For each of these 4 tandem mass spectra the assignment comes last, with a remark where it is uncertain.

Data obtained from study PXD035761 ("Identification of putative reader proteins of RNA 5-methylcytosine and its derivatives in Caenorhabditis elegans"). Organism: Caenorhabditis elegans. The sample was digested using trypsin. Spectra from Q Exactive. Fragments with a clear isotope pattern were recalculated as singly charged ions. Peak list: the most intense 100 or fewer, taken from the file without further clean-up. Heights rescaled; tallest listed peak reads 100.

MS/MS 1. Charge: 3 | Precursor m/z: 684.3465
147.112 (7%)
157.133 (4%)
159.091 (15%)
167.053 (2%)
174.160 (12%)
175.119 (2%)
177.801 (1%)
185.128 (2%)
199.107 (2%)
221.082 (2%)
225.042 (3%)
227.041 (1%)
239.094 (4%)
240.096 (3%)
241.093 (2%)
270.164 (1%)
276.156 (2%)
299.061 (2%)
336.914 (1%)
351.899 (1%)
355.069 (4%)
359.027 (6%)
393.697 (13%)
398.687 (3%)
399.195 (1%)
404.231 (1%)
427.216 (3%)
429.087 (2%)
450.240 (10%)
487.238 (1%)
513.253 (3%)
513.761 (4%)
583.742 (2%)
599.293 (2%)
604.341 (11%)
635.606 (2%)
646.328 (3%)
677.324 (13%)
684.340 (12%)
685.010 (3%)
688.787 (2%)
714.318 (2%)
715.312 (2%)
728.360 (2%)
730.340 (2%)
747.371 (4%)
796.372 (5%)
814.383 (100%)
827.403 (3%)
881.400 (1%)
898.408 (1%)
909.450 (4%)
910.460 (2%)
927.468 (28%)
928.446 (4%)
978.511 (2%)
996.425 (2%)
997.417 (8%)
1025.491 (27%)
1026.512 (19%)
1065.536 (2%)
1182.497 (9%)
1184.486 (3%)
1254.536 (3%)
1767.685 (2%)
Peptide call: ERIYN(+0.98)HLVPTIDYSAMK
Posterior probability: 0.95
Mods: deamidation on N5; Monoisotopic mass: 2050.0194 Da; Explained intensity: 51%; From protein: Trifunctional enzyme subunit alpha, mitochondrial (ech-1.2, Q9GYT0); Residues: 440-456; Species: Caenorhabditis elegans; Neutral mass: 2050.018 Da
Interpreted peaks: 147.11 y1, 599.29 y5, 714.32 y6, 827.40 y7, 928.45 y8, 1025.49 y9, 513.25 y9²⁺, 677.32 b5, 814.38 b6, 927.47 b7, 796.37 b6-H2O, 398.69 b6-H2O²⁺, 909.45 b7-H2O, 199.11 internal PT, 427.22 internal PTID, 910.46 b7-H2O iso1

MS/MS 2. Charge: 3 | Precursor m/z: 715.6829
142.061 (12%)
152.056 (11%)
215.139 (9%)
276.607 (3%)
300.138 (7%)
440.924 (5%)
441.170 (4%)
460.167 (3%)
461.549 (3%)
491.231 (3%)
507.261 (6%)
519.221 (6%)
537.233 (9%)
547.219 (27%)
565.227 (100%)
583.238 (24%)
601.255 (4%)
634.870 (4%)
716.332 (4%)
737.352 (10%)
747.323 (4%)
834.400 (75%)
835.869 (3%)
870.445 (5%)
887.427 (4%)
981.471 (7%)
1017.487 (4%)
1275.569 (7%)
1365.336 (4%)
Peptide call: AQDSQQLVFFFPTESC(+57.02)LK
Posterior probability: 0.90
Mods: carbamidomethylation on C16; Monoisotopic mass: 2144.0248 Da; Explained intensity: 30%; From protein: Endo/exonuclease/phosphatase domain-containing protein (CELE_T08B6.4, O44527); Residues: 408-425; Species: Caenorhabditis elegans; Neutral mass: 2144.027 Da
Interpreted peaks: 507.26 y4, 737.35 y6, 834.40 y7, 981.47 y8, 491.23 y8²⁺, 870.45 b8, 1017.49 b9

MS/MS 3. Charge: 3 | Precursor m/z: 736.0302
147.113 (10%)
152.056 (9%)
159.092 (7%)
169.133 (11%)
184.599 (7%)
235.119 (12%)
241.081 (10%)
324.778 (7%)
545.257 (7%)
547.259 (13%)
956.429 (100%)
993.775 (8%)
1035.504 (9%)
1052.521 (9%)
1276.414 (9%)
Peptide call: RFQDFFDPVANTIDDIYK picked at isotope +2
Posterior probability: 0.60
Neutral mass: 2205.069 Da (M+2 peak)
Interpreted peaks: 147.11 y1, 1052.52 y9, 547.26 b4, 956.43 b7, 1035.50 y9-NH3

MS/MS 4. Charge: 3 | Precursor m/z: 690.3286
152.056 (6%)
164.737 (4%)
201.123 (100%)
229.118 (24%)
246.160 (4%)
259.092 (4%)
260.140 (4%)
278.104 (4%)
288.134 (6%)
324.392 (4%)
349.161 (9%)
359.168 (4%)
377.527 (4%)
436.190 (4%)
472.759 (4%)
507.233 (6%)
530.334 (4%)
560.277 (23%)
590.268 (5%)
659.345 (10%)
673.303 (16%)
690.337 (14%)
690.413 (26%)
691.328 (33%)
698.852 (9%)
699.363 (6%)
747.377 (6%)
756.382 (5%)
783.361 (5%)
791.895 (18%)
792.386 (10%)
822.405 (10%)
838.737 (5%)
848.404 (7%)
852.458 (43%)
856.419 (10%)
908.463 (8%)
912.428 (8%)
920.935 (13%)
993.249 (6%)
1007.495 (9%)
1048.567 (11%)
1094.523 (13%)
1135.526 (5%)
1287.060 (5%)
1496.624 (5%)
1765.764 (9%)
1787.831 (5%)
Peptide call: DLEEAN(+0.98)MNHENQLGGLRK
Posterior probability: 0.40
Close rivals: DLEEANMN(+0.98)HENQLGGLRK [0.20]; DLEEANMNHEN(+0.98)QLGGLRK [0.15]; DLEEANMNHENQ(+0.98)LGGLRK [0.10]
From protein: Myosin-4 (unc-54, P02566); Residues: 1186-1203; Species: Caenorhabditis elegans; Neutral mass: 2067.964 Da
Interpreted peaks for the leading candidate: 530.33 y5, 698.85 y12²⁺, 756.38 y13²⁺, 791.90 y14²⁺, 856.42 y15²⁺, 920.94 y16²⁺, 229.12 b2, 747.38 y13-H2O²⁺, 912.43 y16-NH3²⁺, 201.12 a2, 259.09 internal EE